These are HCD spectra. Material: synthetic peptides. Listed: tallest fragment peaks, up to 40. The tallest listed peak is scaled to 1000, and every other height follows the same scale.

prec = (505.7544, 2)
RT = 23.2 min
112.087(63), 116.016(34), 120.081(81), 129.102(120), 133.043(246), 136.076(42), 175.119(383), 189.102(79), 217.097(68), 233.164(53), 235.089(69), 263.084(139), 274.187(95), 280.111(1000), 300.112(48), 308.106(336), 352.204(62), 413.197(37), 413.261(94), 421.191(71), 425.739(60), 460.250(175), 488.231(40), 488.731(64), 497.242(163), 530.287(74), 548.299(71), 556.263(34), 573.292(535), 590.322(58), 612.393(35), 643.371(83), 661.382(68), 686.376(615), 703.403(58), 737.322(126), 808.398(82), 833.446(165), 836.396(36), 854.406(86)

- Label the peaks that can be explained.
  a(2) = 280.11; y(5)-NH3 = 686.38; y(4)-NH3 = 573.29; y(1) = 175.12; b(2) = 308.11; a(1) = 133.04; y(6)-NH3 = 833.45; precursor-NH3++ = 497.24; b(5) = 737.32; y(2) = 274.19; y(3)-NH3 = 413.26; a(6) = 808.40; Imm-F = 120.08; b(3) = 421.19; Imm-R-NH3 = 112.09; y(5)++ = 352.20; y(6)++ = 425.74; y(4) = 590.32; y(5) = 703.40; b(6) = 836.40

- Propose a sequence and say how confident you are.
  {"C[Carbamidomethyl]FIC[Carbamidomethyl]RVR": 0.95}

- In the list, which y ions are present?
  y1, y2, y4, y5 and y6.

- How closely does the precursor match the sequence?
  From the calculated m/z, 505.7548, an error of -0.7 ppm follows.

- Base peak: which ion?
  The peak at m/z 280.111 is assigned to a(2), which represents the first 2 residues (CF), charge 1+, minus CO.

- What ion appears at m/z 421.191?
  m/z 421.191 is identified as b(3), representing the first 3 residues (CFI), charge 1+.